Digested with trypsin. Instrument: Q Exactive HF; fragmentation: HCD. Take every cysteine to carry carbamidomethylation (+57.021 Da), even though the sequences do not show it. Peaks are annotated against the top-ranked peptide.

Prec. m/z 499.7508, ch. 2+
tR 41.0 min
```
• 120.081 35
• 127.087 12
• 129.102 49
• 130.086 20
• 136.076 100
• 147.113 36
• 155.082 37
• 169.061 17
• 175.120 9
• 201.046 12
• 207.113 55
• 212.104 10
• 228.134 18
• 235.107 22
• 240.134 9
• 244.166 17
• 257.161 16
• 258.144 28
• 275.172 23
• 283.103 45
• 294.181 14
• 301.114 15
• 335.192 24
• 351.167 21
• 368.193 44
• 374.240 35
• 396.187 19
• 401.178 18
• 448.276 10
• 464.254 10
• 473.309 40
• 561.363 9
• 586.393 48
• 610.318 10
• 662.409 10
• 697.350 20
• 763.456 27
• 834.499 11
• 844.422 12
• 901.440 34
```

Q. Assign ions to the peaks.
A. 120.081 immonium F, 127.087 a2, 129.102 y1-H2O, 130.086 y1-NH3, 147.113 y1, 155.082 b2, 294.181 y2, 610.318 y6, 697.350 y7, 844.422 y8, 901.440 y9

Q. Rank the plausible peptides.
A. PGFSSAGTFK 0.99